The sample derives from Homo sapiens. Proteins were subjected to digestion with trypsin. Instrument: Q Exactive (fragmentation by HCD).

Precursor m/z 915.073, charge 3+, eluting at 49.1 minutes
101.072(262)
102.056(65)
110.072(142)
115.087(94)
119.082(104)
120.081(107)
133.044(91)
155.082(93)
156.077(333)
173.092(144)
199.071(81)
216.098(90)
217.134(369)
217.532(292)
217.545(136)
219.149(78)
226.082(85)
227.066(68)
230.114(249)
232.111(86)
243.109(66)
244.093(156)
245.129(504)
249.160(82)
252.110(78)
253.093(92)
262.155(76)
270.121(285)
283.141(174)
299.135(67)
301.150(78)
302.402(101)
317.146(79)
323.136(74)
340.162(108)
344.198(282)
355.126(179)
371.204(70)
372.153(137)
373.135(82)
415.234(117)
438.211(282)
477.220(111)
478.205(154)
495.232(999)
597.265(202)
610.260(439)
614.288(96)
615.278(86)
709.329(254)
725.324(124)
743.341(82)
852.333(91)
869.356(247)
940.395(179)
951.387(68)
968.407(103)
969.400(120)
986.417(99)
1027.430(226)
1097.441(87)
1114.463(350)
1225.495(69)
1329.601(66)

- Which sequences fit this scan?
  EDQK(gg)QNEPFVATQSSAC(cam)VDGPANH
Confidence: 99%

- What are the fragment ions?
  y5	495.232
internal-PF	245.129
y6	610.260
internal-PF-CO	217.134
y11	1114.463
y1	156.077
y2	270.121
internal-PFV	344.198
y4	438.211
Imm-Q	101.072
y7	709.329
internal-TQ	230.114
y8	869.356
y10	1027.430
b4-H2O	597.265
b3-H2O	355.126
y9	940.395
internal-PAN	283.141
internal-DQ	244.093
y5-NH3	478.205
internal-AT	173.092
Imm-H	110.072
internal-QNE	372.153
b5-H2O	725.324
b7-NH3	969.400
internal-PFVA	415.234
internal-GPAN	340.162
Imm-F	120.081
b7-H2O	968.407
b7	986.417
internal-DQK(gg)Q	614.288
internal-GP	155.082
y2-NH3	253.093
Imm-C(cam)	133.044
y8-NH3	852.333
internal-QS	216.098
y11-NH3	1097.441
b4	615.278
b5	743.341
b3	373.135
internal-TQS	317.146
y2-H2O	252.110
internal-ATQ	301.150
internal-QK(gg)	371.204
y12-NH3	1225.495
b2-H2O	227.066
b4-H2O(2+)	299.135
b10	1329.601
internal-QN	243.109
a1	102.056

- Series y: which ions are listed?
  y1, y2, y4, y5, y6, y7, y8, y9, y10 and y11.

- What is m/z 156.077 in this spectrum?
  The peak at m/z 156.077 belongs to y1, i.e. the last residue (H), charge 1+.